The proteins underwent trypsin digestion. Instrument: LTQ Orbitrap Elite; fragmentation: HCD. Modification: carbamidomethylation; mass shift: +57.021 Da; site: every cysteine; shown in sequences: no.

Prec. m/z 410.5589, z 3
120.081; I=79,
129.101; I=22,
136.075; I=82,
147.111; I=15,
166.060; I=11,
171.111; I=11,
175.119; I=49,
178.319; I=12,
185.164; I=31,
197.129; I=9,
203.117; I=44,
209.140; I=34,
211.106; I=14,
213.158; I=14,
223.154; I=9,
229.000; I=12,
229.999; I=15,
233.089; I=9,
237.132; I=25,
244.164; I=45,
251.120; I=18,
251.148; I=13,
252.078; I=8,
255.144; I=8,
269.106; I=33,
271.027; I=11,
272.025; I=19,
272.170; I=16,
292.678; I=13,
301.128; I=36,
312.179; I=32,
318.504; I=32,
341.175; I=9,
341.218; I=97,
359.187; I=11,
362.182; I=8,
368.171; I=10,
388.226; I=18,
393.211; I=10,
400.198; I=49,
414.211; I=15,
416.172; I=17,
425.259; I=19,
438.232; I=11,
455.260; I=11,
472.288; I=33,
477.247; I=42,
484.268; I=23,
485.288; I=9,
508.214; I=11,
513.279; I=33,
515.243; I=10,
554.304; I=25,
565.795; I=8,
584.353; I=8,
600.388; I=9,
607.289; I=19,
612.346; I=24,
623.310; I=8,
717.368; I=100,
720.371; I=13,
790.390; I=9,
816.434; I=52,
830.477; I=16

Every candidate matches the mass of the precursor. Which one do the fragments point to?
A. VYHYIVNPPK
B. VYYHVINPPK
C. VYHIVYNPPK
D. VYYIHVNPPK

Answer: C
b and y ions matched: 9 for A, 7 for B, 11 for C and 7 for D.

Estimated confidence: near certain
Interpreted peaks: 129.101: y1-H2O | 136.075: Y immonium | 147.111: y1 | 171.111: y3 2+ | 244.164: y2 | 341.218: y3 | 400.198: b3 | 414.211: YHI internal | 438.232: y4-NH3 | 455.260: y4 | 484.268: y8 2+ | 513.279: b4 | 565.795: y9 2+ | 584.353: a5 | 612.346: b5 | 830.477: y7